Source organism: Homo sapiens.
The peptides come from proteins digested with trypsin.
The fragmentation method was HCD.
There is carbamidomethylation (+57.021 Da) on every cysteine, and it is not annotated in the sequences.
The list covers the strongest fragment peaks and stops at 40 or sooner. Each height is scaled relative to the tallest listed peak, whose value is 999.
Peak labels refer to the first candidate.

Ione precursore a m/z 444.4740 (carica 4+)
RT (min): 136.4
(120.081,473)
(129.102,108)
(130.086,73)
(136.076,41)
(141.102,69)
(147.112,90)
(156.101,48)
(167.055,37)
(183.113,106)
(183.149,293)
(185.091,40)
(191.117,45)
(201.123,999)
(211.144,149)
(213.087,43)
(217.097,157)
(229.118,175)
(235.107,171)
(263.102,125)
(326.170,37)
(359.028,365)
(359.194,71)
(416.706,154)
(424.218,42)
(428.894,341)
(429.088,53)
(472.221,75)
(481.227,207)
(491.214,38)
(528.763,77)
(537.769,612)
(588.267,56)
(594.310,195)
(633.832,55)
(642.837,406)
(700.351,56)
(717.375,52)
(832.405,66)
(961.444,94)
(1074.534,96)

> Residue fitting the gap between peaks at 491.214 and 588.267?
Difference 97.053, in line with proline (P) (residue mass 97.053).

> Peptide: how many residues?
Residue count: 15.

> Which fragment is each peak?
201.123 [a2], 537.769 [y9++], 120.081 [immonium F], 642.837 [y11++], 428.894 [y11+++], 183.149 [PI-CO internal], 481.227 [y8++], 594.310 [y10++], 229.118 [b2], 235.107 [FD-CO internal], 416.706 [y7++], 211.144 [PI internal], 263.102 [FD internal], 129.102 [y1-H2O], 1074.534 [y9], 961.444 [y8], 147.112 [y1], 528.763 [y9-H2O++], 472.221 [y8-H2O++], 130.086 [y1-NH3], 359.194 [y6++], 832.405 [y7], 588.267 [b5], 700.351 [y12++], 633.832 [y11-H2O++], 717.375 [y6], 213.087 [DP internal], 424.218 [y4], 136.076 [immonium Y], 185.091 [DP-CO internal], 491.214 [b4], 326.170 [DPI internal]

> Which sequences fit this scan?
1) DLFDPIIEDRHGGYK - 0.99